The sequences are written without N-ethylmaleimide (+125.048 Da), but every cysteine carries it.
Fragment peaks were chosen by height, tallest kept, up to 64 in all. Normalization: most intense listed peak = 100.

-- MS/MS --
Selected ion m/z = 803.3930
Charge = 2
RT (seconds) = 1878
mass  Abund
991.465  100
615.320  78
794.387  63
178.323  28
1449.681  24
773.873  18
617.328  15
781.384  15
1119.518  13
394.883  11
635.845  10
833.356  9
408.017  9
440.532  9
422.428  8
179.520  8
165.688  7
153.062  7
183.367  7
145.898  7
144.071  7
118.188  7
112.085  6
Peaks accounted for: 991.465 -> b9, 615.320 -> y5, 794.387 -> prec-H2O^2, 1449.681 -> y13, 1119.518 -> b10
Likeliest peptide: RPATTFMADQPTNR - 60%; or something unlisted - 40%

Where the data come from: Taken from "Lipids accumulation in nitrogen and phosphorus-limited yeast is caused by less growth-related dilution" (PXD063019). The study covers Yarrowia lipolytica and Rhodotorula toruloides. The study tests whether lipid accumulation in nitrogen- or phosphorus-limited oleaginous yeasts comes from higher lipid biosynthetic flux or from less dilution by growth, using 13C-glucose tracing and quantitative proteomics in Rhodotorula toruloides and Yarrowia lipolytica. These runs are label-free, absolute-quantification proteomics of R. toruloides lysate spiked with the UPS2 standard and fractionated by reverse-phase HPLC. Recorded for this sample: strain: IFO0880; material: cells; method: label-free data-dependent acquisition, Orbitrap Fusion Lumos. Proteolysis: trypsin. Note that fragmentation was by HCD.